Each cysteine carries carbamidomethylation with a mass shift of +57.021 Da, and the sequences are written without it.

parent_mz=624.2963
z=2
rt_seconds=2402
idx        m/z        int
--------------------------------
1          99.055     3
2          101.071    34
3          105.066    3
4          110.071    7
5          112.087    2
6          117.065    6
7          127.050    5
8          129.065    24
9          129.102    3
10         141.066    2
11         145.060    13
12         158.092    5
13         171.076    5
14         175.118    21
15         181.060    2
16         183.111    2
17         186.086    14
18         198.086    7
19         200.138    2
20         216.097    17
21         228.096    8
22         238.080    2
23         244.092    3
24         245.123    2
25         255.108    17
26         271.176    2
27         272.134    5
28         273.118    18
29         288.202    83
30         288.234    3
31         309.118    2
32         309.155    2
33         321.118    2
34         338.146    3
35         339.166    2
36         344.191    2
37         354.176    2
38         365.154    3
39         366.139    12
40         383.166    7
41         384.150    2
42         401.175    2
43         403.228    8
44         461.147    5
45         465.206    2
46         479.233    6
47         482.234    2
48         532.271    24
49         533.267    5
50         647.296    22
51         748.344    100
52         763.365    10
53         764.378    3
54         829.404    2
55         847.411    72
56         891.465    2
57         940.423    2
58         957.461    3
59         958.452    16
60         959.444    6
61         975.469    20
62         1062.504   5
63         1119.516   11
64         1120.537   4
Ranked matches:
1. GAGSQVTDEDLR, probability 99%
Precursor mass error: -0.7 ppm | Share of listed intensity explained: 81% | Backbone bonds with an ion: 10 of 11 | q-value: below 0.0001 | Source protein: SH3GL (MEDL_37061, A0A8S3STT7)
Labelled peaks:
a(2)+	101.071
immonium R-NH3	112.087
int(GS-CO)	117.065
int(GS-H2O)	127.050
b(2)+	129.065
int(GS)	145.060
a(3)+	158.092
y(1)+	175.118
b(3)+	186.086
int(SQ-H2O)	198.086
int(SQ)	216.097
a(4)+	245.123
b(4)-H2O+	255.108
y(2)-NH3+	271.176
b(4)+	273.118
y(2)+	288.202
b(5)-H2O+	383.166
b(5)-NH3+	384.150
b(5)+	401.175
y(3)+	403.228
int(TDED)	461.147
y(8)-H2O++	479.233
b(6)-H2O+	482.234
y(4)+	532.271
y(5)+	647.296
y(6)+	748.344
y(7)-H2O+	829.404
y(7)+	847.411
y(8)-H2O+	957.461
y(8)+	975.469
y(9)+	1062.504
y(10)+	1119.516

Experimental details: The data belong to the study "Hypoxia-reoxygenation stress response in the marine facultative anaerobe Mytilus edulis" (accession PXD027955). Sample species: Mytilus edulis. Proteins were subjected to digestion with trypsin. The peptides were measured on Q Exactive.